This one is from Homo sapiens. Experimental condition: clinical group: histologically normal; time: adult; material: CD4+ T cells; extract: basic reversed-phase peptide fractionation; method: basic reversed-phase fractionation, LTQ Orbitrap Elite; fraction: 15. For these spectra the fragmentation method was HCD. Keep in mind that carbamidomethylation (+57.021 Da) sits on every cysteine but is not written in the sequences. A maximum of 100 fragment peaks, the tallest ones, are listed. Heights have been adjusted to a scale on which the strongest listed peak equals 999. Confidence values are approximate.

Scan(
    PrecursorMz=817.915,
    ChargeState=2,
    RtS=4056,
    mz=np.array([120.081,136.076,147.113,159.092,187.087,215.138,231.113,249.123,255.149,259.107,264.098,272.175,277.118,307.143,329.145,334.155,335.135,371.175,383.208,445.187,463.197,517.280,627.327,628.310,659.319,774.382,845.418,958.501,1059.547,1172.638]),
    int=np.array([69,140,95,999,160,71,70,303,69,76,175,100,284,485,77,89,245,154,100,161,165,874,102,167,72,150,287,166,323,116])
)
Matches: {"EFWLTLAEQPICK": "99%"}
Formula: C76H115N17O21S; Monoisotopic mass: 1633.8174 Da; Order not shown by the fragments: E1-F2, E8-Q9, P10-I11
Annotation: y1 = 147.11, y2 = 307.14, y4 = 517.28, y6 = 774.38, y7 = 845.42, y8 = 958.50, y9 = 1059.55, y10 = 1172.64, b2 = 277.12, b3 = 463.20, y5-NH3 = 628.31, b2-H2O = 259.11, b3-H2O = 445.19, b5-H2O = 659.32, a2 = 249.12, int(LT) = 215.14, int(AEQ) = 329.15, int(FW) = 334.16, int(PIC) = 371.18, immonium F = 120.08, immonium W = 159.09